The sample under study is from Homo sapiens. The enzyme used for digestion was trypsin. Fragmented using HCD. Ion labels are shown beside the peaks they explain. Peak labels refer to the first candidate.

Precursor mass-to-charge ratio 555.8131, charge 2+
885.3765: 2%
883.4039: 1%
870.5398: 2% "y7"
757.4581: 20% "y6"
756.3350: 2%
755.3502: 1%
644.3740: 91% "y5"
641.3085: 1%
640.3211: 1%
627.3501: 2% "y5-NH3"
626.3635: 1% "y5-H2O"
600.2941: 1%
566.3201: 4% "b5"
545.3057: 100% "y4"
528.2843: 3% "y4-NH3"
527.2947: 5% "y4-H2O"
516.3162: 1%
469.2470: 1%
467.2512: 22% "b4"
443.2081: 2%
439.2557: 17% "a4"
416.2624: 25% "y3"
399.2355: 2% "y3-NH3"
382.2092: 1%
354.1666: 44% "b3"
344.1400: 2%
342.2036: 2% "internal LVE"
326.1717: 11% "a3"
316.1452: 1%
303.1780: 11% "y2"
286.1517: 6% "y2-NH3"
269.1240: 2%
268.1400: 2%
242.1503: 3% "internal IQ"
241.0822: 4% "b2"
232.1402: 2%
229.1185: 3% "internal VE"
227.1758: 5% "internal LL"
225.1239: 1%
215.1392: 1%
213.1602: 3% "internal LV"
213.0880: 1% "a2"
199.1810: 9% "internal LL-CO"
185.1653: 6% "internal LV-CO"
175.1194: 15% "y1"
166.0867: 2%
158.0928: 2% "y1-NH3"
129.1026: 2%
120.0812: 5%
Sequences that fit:
1. [-17.0265]-QELLVEIQR 99%
Cleavages seen: 7 of 8 | Protein: Cytohesin-2 (CYTH2, Q99418) | Residues: 27-35 | Protein's organism: Homo sapiens